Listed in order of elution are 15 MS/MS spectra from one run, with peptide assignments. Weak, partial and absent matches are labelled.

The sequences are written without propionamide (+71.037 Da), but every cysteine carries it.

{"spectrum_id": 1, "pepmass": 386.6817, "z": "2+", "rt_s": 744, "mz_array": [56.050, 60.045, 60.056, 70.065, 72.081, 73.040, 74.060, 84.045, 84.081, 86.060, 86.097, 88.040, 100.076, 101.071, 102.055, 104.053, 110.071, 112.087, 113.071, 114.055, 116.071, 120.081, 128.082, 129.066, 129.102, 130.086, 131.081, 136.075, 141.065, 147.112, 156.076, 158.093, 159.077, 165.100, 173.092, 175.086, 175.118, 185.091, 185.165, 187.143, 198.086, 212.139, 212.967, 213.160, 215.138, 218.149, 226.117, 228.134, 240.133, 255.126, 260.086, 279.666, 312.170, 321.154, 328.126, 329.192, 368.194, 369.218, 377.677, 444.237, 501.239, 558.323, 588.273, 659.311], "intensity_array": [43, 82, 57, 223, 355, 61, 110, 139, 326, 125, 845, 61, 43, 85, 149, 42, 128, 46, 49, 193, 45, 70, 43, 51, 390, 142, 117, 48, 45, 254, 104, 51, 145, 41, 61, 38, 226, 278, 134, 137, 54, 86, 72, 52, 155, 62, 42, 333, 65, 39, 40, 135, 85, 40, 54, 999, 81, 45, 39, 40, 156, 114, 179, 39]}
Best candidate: [Acetyl]-AASGDPGR
How sure: favoured
Fragment assignments: y1 (175.12), y3 (329.19), y5 (501.24), y6 (588.27), y7 (659.31), b1 (114.06), b2 (185.09), y1-NH3 (158.09), y7-H2O 2+ (321.15), a1 (86.06), precursor-H2O 2+ (377.68), internal-SGD (260.09), S immonium (60.05), P immonium (70.07), D immonium (88.04), R-NH3 immonium (112.09)

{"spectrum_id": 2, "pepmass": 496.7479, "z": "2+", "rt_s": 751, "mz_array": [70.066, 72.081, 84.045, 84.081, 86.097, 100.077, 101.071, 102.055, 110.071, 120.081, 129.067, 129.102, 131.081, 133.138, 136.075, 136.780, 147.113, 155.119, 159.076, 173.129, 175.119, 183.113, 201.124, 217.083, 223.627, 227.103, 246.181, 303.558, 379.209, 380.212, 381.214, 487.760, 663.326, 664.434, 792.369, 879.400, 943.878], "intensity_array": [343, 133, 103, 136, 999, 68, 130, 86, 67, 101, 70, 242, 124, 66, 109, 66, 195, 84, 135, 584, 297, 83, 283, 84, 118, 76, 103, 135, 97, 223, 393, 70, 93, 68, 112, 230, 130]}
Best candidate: LSENSSEVK
How sure: probable
Fragment assignments: y1 (147.11), y2 (246.18), y6 (663.33), y7 (792.37), y8 (879.40), b2 (201.12), y1-H2O (129.10), b2-H2O (183.11), a2 (173.13), internal-SE (217.08), V immonium (72.08), E-H2O immonium (84.05), K-NH3 immonium (84.08), L/I immonium (86.10), E immonium (102.06)

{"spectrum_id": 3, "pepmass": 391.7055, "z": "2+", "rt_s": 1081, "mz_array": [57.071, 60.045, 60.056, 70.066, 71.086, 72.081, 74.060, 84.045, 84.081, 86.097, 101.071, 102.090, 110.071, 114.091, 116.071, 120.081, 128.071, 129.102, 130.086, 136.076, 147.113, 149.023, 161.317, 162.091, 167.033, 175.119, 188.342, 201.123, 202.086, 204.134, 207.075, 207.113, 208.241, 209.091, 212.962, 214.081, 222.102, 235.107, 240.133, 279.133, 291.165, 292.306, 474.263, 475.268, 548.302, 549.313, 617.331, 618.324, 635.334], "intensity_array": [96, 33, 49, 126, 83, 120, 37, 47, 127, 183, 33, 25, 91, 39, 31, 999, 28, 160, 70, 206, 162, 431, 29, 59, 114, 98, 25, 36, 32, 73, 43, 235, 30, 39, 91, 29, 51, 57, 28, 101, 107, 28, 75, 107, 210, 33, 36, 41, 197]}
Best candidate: FSKDTGK
How sure: outside chance
Other candidates: FSSQVSK [outside chance]
Another sequence also explains some of the peaks.
Fragment assignments for the first candidate: y1 (147.11), y2 (204.13), y5 (548.30), y6 (635.33), b2 (235.11), y1-H2O (129.10), y1-NH3 (130.09), a2 (207.11), S immonium (60.05), T immonium (74.06), K-NH3 immonium (84.08), F immonium (120.08)

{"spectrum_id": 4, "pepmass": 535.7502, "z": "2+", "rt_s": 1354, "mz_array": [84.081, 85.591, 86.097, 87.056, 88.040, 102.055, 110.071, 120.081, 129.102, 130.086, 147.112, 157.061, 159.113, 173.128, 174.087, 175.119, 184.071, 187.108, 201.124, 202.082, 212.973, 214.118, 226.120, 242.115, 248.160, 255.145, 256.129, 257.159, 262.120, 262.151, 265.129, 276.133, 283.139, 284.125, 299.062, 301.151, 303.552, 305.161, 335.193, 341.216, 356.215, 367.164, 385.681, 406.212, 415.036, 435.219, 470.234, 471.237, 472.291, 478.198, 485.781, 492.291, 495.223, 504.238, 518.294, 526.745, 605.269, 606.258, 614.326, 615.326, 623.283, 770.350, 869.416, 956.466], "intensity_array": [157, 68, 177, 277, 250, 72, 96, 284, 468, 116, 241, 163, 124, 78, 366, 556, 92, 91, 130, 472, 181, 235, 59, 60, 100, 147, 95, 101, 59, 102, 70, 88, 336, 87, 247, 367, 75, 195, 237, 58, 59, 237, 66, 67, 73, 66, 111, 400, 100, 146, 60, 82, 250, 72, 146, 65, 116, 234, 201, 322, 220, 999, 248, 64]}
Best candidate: no reliable match

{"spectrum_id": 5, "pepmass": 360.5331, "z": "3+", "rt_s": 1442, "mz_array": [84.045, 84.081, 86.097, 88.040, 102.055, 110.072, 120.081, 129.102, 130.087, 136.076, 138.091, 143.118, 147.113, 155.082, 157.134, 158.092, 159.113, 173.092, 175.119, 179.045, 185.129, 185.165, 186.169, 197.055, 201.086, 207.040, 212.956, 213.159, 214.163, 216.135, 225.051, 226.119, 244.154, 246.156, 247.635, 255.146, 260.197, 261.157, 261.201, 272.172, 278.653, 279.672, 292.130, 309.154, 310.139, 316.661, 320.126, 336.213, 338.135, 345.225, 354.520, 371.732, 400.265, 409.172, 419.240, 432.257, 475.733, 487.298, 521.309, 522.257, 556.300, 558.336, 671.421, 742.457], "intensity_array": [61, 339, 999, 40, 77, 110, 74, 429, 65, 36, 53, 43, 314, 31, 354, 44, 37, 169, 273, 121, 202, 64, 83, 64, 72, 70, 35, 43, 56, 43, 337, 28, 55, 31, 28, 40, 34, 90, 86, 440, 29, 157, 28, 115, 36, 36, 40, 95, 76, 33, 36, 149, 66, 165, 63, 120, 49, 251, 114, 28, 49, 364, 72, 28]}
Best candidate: unknown

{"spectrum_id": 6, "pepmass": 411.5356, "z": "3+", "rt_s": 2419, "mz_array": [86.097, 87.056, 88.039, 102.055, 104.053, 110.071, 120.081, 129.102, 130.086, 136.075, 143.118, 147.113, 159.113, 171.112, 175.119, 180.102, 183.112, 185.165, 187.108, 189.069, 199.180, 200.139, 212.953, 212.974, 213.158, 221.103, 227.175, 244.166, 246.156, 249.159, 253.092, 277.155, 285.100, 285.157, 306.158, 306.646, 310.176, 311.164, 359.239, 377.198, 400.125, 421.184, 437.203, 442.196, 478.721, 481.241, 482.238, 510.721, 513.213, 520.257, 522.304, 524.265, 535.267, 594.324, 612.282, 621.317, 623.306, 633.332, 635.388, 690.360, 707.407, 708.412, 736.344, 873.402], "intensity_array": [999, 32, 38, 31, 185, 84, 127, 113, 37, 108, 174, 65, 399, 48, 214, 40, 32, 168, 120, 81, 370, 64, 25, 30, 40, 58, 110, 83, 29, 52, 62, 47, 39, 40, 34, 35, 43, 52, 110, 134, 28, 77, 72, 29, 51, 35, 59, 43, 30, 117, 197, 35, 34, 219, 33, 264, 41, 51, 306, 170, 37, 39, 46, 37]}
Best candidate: no peptide assigned

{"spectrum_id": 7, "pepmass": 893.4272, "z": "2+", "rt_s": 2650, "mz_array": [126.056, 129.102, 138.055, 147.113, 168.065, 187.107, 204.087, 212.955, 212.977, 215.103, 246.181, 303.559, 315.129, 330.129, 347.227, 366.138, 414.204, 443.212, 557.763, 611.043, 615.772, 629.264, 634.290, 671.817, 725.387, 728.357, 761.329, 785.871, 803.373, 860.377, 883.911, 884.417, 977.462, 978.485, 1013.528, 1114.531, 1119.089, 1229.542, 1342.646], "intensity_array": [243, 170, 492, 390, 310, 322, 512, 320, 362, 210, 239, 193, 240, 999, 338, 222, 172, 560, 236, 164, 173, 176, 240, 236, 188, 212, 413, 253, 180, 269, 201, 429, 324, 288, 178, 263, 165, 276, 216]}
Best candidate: unidentified

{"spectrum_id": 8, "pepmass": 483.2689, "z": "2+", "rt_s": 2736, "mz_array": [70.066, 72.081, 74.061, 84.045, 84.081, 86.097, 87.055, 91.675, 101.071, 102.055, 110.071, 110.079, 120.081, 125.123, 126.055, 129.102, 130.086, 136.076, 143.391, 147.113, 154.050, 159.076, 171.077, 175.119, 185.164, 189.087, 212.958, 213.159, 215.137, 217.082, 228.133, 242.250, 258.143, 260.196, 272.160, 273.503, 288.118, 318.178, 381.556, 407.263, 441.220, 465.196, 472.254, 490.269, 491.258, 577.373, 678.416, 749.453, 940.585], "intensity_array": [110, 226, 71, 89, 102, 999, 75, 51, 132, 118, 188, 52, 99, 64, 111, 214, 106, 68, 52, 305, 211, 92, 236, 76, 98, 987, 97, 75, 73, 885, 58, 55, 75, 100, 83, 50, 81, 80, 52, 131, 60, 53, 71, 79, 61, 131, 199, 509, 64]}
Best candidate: TDYVNLIK
How sure: outside chance
Fragment assignments: y1 (147.11), y2 (260.20), y6 (749.45), b2 (217.08), y1-H2O (129.10), y1-NH3 (130.09), a1 (74.06), a2 (189.09), internal-NL (228.13), internal-YVNL (490.27), V immonium (72.08), K-NH3 immonium (84.08), L/I immonium (86.10), N immonium (87.06), Y immonium (136.08)

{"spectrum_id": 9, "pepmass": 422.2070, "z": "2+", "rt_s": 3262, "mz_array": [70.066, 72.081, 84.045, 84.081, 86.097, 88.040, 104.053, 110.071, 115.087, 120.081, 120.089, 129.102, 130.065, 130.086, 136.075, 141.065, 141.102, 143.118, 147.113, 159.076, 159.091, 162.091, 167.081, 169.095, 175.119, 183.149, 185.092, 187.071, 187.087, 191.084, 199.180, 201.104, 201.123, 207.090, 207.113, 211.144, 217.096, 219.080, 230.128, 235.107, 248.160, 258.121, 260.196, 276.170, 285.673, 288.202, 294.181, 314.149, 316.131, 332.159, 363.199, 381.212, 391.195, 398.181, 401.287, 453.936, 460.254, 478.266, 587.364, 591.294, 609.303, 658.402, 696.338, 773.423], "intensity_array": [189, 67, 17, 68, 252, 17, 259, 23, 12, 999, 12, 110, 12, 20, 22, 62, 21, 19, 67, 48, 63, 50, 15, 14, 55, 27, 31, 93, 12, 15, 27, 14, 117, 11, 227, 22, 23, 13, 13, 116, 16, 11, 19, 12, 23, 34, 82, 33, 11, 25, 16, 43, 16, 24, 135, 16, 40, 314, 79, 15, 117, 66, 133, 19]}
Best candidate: FSMPSFK
How sure: probable
Fragment assignments: y1 (147.11), y2 (294.18), y3 (381.21), y4 (478.27), y5 (609.30), y6 (696.34), b2 (235.11), y1-H2O (129.10), y1-NH3 (130.09), y2-H2O (276.17), y3-H2O (363.20), y4-H2O (460.25), y5-H2O (591.29), b2-H2O (217.10), a2 (207.11), internal-PS-H2O (167.08), internal-PS (185.09), internal-SM-CO (191.08), internal-SM (219.08), internal-PSF-H2O (314.15), internal-SMP (316.13), internal-PSF (332.16), P immonium (70.07), K-NH3 immonium (84.08), M immonium (104.05), F immonium (120.08)

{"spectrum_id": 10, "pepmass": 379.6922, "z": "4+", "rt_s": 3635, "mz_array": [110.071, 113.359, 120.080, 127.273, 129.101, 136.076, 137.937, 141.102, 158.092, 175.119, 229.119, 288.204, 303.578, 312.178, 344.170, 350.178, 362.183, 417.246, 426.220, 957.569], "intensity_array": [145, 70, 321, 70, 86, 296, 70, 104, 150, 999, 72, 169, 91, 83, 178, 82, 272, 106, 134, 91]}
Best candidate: unassigned

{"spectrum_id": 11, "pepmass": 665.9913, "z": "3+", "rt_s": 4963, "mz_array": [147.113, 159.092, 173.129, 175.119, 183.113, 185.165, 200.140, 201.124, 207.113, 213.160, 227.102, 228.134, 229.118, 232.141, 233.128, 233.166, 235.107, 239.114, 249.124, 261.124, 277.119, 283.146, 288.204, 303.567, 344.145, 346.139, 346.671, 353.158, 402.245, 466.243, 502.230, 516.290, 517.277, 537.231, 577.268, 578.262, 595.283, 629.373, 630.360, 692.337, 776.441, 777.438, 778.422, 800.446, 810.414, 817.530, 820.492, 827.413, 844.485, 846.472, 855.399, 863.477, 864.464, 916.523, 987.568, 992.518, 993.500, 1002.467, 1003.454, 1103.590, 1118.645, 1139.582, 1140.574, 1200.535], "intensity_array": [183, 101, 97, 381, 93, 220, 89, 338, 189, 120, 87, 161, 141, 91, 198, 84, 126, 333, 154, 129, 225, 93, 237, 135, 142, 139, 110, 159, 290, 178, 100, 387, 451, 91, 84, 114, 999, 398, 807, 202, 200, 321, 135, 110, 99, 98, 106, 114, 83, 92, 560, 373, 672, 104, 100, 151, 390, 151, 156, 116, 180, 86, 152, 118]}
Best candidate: not identified
Several fragments fit a peptide of similar m/z: THNLEPYFESFINNLR [z=3] - y1 (175.12), b2 (239.11), y2 (288.20), b3 (353.16), y3 (402.25), b4 (466.24), y4 (516.29), b5 (595.28), y5 (629.37), b6 (692.34), y6 (776.44), b7 (855.40), y7 (863.48), y8 (992.52), b8 (1002.47), y9 (1139.58)

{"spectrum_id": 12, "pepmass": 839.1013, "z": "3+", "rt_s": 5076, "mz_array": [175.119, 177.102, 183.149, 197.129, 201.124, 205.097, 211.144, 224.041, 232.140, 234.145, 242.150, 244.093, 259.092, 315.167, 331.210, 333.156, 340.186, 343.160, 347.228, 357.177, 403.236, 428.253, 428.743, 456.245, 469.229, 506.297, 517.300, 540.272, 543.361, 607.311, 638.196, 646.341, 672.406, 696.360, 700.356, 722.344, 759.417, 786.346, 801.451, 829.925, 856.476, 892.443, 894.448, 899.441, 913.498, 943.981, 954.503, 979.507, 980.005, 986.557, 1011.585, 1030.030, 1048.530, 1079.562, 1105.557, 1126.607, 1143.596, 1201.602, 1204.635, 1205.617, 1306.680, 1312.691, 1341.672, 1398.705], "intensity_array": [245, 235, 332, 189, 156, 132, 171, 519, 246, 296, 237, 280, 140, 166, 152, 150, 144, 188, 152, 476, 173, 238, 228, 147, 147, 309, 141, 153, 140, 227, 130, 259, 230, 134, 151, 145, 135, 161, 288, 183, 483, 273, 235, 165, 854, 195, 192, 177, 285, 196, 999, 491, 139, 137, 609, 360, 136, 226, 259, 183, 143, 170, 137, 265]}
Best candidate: unidentified

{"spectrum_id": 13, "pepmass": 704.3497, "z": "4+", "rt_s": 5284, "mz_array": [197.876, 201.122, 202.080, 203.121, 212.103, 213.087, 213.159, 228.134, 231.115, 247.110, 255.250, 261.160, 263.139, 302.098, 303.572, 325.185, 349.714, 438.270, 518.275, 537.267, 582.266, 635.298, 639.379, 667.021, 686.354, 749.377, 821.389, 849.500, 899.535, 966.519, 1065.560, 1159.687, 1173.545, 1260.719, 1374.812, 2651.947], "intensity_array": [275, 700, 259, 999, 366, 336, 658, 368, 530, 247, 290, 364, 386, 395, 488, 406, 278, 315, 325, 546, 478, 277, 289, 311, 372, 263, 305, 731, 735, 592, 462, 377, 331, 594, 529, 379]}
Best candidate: unassigned

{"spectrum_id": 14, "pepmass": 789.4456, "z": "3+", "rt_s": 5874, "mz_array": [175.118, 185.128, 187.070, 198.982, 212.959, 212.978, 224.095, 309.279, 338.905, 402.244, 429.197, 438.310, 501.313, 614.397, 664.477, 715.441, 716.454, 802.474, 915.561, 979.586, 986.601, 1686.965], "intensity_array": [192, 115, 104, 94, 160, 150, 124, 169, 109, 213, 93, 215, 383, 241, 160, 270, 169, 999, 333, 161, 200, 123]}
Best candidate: unidentified
Several fragments fit a peptide of similar m/z: KPLVIIAEDVDGEALSTLVLNR [z=3] - y1 (175.12), y3 (402.24), b4 (438.31), y4 (501.31), y5 (614.40), b6 (664.48), y6 (715.44), y7 (802.47), y8 (915.56), b9 (979.59), y9 (986.60)

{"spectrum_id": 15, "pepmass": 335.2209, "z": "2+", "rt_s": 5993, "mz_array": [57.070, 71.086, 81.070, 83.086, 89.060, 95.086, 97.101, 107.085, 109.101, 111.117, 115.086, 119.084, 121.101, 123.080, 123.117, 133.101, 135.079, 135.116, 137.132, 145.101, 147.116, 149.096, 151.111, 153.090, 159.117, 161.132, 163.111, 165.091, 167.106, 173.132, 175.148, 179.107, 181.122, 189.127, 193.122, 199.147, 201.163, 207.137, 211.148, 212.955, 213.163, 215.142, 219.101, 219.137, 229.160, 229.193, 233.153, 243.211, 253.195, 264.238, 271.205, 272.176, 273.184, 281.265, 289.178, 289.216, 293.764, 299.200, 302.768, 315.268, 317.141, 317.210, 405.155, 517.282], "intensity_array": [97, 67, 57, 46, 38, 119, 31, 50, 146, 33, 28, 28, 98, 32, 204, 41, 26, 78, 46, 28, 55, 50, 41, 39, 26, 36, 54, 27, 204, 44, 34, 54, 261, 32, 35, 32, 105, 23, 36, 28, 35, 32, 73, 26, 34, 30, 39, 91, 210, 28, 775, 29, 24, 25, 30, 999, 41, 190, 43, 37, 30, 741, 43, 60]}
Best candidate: no reliable match

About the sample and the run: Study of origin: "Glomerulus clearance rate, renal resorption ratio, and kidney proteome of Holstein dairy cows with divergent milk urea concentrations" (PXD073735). The sample derives from Bos taurus. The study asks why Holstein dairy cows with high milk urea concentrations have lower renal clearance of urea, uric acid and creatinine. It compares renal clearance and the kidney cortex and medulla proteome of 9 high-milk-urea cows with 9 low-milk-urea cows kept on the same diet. Digestion protease: trypsin. The mass spectrometer was Q Exactive HF.